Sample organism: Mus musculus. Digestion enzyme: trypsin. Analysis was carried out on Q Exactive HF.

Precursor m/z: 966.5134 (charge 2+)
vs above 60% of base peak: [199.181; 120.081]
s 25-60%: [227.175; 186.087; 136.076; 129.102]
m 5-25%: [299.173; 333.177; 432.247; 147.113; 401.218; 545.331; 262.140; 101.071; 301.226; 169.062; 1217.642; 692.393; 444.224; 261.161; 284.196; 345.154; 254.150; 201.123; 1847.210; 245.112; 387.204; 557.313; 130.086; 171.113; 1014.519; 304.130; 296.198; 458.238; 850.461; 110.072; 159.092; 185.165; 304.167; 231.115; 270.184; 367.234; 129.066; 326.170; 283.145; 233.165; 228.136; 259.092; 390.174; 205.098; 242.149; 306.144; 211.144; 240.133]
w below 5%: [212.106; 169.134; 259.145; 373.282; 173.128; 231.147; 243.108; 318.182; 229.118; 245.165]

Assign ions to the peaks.
y1 147.11, y2 262.14, y3 333.18, y4 432.25, y5 545.33, y6 692.39, y8 850.46, y11 1217.64, b2 227.18, b3 284.20, y1-H2O 129.10, y1-NH3 130.09, y2-NH3 245.11, a2 199.18, internal IG 171.11, internal GQ 186.09, internal FG 205.10, internal FL-CO 233.17, internal FL 261.16, internal IGQ 299.17, internal FGV 304.17, internal SAF 306.14, internal GQFG 390.17, imm(Q) 101.07, imm(F) 120.08, imm(Y) 136.08

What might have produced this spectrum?
LIGQFGVGFYSAFLVADK (prob. 99%)

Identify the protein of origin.
Endoplasmin (Hsp90b1, P08113), residues 191 to 208.

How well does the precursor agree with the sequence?
Taking 966.5169 as the calculated m/z, the error equals -3.6 ppm.

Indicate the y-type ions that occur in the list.
y1, y2, y3, y4, y5, y6, y8 and y11.

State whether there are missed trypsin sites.
Missed cleavages: none.